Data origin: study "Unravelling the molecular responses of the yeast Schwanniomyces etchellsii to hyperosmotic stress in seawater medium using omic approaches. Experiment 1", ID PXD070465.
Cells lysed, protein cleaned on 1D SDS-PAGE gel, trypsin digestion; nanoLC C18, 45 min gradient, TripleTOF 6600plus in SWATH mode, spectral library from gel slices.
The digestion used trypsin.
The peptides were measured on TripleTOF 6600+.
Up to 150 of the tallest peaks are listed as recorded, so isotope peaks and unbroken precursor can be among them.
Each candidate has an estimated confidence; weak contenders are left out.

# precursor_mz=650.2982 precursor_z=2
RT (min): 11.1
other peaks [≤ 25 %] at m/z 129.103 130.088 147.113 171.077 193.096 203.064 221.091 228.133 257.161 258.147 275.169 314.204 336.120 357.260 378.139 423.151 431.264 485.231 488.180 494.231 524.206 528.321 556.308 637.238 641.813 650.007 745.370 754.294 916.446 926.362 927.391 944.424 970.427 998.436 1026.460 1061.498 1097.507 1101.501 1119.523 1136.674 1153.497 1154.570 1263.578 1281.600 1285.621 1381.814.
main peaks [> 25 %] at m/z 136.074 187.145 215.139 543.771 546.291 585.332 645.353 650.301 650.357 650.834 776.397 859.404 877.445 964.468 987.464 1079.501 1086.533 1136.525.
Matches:
#1 YGDSTMVDGVQK (confidence 0.99)
Mods: none; Calculated mass: 1298.5813 Da; Precursor mass error: +0.4 ppm; Matched intensity: 47%; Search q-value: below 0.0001; Precursor neutral mass: 1298.582 Da
Marked peaks: [(645.353, "y6"), (650.301, "precursor++"), (964.468, "y9"), (1136.525, "y11"), (136.074, "imm. Y"), (877.445, "y8"), (776.397, "y7"), (546.291, "y5"), (1079.501, "y10"), (431.264, "y4"), (336.120, "b3"), (524.206, "b5"), (147.113, "y1"), (193.096, "a2"), (221.091, "b2"), (228.133, "internal-VQ"), (637.238, "b6-H2O"), (423.151, "b4"), (258.147, "y2-NH3"), (275.169, "y2"), (754.294, "b7"), (1153.497, "b11"), (130.088, "y1-NH3"), (257.161, "y2-H2O"), (926.362, "b9"), (129.103, "y1-H2O"), (1061.498, "y10-H2O")]
Probably mixed in: TLVQNC[Carbamidomethyl]GGNPIK [z=2] - b2 215.139, b5 556.308, y6 585.332, y7 745.370, y8 859.404, b9 944.424, y9 987.464, y10 1086.533